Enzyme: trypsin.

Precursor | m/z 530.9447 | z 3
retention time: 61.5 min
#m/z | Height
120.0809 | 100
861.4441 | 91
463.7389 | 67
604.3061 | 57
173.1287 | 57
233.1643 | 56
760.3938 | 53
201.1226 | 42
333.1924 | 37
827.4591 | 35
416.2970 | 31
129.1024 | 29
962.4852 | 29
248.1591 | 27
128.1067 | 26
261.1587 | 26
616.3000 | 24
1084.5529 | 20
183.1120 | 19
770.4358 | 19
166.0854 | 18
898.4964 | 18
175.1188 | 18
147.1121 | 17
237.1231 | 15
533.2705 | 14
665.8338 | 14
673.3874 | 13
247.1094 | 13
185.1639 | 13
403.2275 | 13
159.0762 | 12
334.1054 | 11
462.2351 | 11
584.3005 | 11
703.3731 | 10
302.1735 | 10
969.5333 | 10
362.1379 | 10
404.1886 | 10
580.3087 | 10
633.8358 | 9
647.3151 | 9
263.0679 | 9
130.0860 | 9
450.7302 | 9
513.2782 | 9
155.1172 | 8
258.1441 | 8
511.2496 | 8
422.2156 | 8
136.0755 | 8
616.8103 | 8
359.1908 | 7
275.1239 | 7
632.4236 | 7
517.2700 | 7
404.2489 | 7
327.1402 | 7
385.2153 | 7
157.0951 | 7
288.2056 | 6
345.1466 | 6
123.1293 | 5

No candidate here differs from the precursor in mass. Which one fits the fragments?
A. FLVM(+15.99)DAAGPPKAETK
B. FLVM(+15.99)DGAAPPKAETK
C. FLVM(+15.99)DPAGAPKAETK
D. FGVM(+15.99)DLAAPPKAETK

Answer: A

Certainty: confident
Assigned peaks: 147.1121 y1, 248.1591 y2, 673.3874 y6, 770.4358 y7, 827.4591 y8, 898.4964 y9, 969.5333 y10, 1084.5529 y11, 616.3000 y12²⁺, 665.8338 y13²⁺, 261.1587 b2, 129.1024 y1-H2O, 130.0860 y1-NH3, 359.1908 y3-H2O, 584.3005 y12-CH4SO²⁺, 633.8358 y13-CH4SO²⁺, 233.1643 a2, 334.1054 int. M(+15.99)DA, 362.1379 int. VM(+15.99)D, 120.0809 imm(F)